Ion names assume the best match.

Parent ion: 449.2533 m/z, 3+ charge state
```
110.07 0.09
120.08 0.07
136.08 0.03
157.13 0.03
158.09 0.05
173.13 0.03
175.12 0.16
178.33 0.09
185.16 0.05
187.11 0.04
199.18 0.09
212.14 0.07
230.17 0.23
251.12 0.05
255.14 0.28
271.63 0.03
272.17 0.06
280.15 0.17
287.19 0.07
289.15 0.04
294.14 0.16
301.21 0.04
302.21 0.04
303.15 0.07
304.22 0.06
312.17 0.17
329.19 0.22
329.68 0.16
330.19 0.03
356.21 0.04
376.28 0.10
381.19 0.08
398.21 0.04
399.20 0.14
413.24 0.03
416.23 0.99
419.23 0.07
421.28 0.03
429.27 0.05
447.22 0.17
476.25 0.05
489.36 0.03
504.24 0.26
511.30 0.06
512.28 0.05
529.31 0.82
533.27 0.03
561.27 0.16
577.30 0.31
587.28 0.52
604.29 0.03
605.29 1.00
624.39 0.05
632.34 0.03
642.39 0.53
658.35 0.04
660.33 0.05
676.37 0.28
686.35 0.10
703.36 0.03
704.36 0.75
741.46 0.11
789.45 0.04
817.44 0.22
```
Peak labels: y1 175.12, y2 272.17, y3 329.19, y4 416.23, y5 529.31, y6 642.39, y7 741.46, b1 287.19, b2 447.22, b3 504.24, b4 605.29, b5 704.36, b6 817.44, y1-NH3 158.09, y2-NH3 255.14, y3-NH3 312.17, y4-H2O 398.21, y4-NH3 399.20, y5-H2O 511.30, y5-NH3 512.28, y6-H2O 624.39, b4-H2O 587.28, b5-H2O 686.35, a2 419.23, a3 476.25, a4 577.30, a5 676.37, a6 789.45, cleaved tag 230.17
Sequences that fit:
#1 [TMT6plex]-GC[Carbamidomethyl]GTVLLSGPR (0.99)
Precursor error: -0.4 ppm; Explained intensity: 78%; Protein: Large ribosomal subunit protein eL18 (RPL18, Q07020); Location: 133-143; Protein's organism: Homo sapiens; Neutral mass: 1344.738 Da; Order not fixed by the main ion series: none

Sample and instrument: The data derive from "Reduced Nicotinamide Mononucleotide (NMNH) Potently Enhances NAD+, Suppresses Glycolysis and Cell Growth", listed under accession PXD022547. The sample analysed here came from Homo sapiens. Conditions of this sample: material: cultured cells. Enzyme used for proteolysis: trypsin. These are HCD spectra acquired on Orbitrap Fusion Lumos.